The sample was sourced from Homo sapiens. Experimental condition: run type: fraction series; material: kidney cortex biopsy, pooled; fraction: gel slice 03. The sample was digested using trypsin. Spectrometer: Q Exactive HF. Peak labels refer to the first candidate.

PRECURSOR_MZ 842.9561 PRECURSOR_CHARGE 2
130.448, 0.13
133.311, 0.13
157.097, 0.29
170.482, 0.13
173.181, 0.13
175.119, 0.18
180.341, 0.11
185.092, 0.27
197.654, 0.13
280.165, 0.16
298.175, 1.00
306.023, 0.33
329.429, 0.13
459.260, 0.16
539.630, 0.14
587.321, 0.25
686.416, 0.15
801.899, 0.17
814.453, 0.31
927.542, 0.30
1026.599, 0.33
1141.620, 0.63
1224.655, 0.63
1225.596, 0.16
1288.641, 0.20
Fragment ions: a2 157.097, y1 175.119, b2 185.092, b3-H2O 280.165, b3 298.175, y4 459.260, y5 587.321, y7 814.453, y8 927.542, y9 1026.599, y10 1141.620
Ranking:
  SPLVM(ox)DVLNIQGVQR: confident
Formula: C72H125N21O23S
Monoisotopic mass: 1683.8978 Da
Error: -0.1 ppm
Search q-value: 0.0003
Source protein: Cytoplasmic dynein 1 heavy chain 1 (DYNC1H1, Q14204)
Observed mass: 1683.898 Da
Residues the ladder does not order: S1-P2, V4-M5, N9-I10, G12-Q14